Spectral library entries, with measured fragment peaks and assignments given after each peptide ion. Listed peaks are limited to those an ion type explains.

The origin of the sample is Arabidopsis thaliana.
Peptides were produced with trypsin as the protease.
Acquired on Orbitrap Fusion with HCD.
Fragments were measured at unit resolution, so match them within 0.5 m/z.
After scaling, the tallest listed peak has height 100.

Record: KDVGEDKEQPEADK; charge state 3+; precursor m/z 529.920
226.05 [18%] b2-H2O, 227.10 [33%] b2-NH3, 244.06 [13%] b2, 280.05 [12%] y5(2+), 333.20 [36%] y3, 343.14 [15%] b3, 451.29 [17%] b8(2+), 472.83 [16%] y8(2+), 515.72 [19%] b9(2+), 524.12 [36%] prec-H2O(3+),
559.33 [100%] y5, 560.34 [34%] y5+i, 623.29 [41%] y11(2+), 644.27 [24%] b6, 670.31 [35%] y6-NH3, 671.17 [12%] y6-NH3+i, 672.83 [21%] y12(2+), 730.30 [36%] y13(2+), 816.34 [29%] y7, 883.38 [11%] b8-H2O
Confidence: 99%

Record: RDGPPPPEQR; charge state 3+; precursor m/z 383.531
213.50 [10%] b4(2+), 272.15 [8%] b2, 286.15 [7%] y2-NH3, 301.20 [7%] a3, 303.16 [21%] y2, 312.16 [4%] b3-NH3, 329.17 [100%] b3, 426.27 [35%] b4, 427.28 [8%] b4+i, 432.27 [5%] y3,
529.39 [45%] y4, 530.32 [11%] y4+i, 626.39 [17%] y5
Confidence: 99%